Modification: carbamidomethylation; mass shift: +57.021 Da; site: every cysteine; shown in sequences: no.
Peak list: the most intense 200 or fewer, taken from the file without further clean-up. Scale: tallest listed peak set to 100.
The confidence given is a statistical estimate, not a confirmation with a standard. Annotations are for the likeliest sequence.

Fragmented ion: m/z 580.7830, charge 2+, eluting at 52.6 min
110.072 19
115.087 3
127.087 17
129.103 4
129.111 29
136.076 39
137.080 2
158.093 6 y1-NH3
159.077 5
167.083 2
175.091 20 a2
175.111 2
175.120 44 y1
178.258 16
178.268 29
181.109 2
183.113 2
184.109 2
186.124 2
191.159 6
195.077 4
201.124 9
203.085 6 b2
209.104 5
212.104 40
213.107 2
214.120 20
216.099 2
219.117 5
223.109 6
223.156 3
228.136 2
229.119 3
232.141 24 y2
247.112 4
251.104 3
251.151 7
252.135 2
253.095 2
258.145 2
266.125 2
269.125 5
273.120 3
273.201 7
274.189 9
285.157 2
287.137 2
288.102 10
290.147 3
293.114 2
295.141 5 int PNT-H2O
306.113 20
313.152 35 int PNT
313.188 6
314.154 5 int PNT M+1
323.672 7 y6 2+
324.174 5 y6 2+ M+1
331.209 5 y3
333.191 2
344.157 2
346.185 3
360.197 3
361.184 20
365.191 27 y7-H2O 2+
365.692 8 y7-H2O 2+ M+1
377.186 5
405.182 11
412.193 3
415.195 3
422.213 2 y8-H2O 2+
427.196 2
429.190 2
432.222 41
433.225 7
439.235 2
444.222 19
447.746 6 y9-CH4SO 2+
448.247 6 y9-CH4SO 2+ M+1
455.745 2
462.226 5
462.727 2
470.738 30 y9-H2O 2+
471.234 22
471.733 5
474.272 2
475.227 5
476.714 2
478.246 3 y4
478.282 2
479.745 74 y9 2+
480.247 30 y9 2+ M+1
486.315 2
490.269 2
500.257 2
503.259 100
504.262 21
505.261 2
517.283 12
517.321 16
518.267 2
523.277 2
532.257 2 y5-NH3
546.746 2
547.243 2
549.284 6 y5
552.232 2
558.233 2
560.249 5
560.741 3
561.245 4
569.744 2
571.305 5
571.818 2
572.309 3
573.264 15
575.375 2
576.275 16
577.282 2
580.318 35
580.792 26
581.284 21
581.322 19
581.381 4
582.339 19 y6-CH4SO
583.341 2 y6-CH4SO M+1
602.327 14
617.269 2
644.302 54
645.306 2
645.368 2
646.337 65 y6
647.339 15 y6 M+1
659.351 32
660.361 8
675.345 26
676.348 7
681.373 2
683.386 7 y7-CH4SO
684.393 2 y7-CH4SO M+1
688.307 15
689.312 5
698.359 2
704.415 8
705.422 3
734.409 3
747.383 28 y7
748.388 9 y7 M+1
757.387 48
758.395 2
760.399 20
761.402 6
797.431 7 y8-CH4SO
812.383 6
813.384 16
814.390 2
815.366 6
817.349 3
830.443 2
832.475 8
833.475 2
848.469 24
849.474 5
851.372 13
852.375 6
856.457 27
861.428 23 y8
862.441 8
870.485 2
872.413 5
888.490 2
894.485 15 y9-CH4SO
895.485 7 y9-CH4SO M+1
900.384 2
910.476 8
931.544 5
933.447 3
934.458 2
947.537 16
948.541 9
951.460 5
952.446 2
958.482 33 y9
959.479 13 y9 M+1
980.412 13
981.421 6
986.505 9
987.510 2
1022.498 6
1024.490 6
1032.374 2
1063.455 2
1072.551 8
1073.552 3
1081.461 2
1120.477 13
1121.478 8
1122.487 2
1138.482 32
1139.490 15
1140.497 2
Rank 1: AMPNTPAM(ox)VGR
P(correct): 0.99
Formula: C47H81N15O15S2
Calculated monoisotopic mass: 1159.5478 Da
Share of listed intensity explained: 29%
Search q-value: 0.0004
Source protein: Pyrroline-5-carboxylate reductase (proC, Q2K5V4)
Observed mass: 1159.551 Da

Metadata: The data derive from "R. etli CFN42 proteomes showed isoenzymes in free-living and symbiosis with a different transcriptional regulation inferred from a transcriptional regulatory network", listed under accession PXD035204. Origin (species): Rhizobium etli CFN 42. Proteins were cut into peptides with trypsin. Data were collected with HCD fragmentation on LTQ.